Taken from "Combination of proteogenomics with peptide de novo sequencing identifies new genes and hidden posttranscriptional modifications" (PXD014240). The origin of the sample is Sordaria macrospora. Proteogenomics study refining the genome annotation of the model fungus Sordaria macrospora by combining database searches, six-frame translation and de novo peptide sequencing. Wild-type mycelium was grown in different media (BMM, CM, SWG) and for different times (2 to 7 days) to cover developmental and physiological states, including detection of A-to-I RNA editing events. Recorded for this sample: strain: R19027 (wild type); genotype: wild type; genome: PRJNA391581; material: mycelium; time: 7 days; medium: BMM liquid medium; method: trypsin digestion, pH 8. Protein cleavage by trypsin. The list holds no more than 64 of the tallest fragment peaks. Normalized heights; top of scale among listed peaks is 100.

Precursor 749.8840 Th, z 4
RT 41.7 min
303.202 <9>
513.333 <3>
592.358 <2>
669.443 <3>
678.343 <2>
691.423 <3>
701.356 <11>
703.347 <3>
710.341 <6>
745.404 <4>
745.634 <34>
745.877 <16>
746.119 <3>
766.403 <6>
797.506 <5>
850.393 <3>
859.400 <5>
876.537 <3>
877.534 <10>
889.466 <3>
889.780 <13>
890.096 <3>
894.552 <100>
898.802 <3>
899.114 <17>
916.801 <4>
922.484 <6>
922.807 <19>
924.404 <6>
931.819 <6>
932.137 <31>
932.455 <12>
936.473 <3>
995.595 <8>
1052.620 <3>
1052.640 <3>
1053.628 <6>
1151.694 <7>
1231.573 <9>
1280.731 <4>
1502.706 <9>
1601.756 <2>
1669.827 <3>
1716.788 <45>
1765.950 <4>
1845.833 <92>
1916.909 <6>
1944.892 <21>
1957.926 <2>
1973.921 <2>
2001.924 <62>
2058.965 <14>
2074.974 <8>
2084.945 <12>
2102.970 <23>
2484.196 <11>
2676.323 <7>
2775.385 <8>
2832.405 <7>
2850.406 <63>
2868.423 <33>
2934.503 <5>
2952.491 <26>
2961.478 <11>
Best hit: TNTIRDWATGDRDVDEVGTPQRPIVGK
Estimated confidence: 99%
Chemical formula: C127H206N40O44; Precursor mass error: -1.4 ppm; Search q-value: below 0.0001; Protein: Uncharacterized protein (SMACR_03236, A0A8S9A1E8); Position in protein: 237-263; Residues the ladder does not order: T1-D6, W7-D11, R12-D13, P23-I24, V25-G26
Fragment ions: 303.202 y3+ +VGK, 513.333 y5+ +PI, 669.443 y6+ +R, 797.506 y7+ +Q, 894.552 y8+ +P, 995.595 y9+ +T, 1052.620 y10+ +G, 1151.694 y11+ +V, 1280.731 y12+ +E, 1765.950 y16+, 701.356 b6+, 1231.573 b11+, 1502.706 b13+ +RD, 1601.756 b14+ +V, 1716.788 b15+ +D, 1845.833 b16+ +E, 1944.892 b17+ +V, 2001.924 b18+ +G, 2102.970 b19+ +T, 2484.196 b22+ +PQR, 2850.406 b26+, 877.534 y8-NH3+, 850.393 b15-NH3++, 2084.945 b19-H2O+, 2676.323 b24-H2O+, 2775.385 b25-H2O+, 2832.405 b26-H2O+, 1916.909 a17+, 1973.921 a18+, 2074.974 a19+, 745.634 prec-NH3++++, 592.358 internal PQRPI, 691.423 internal PQRPIV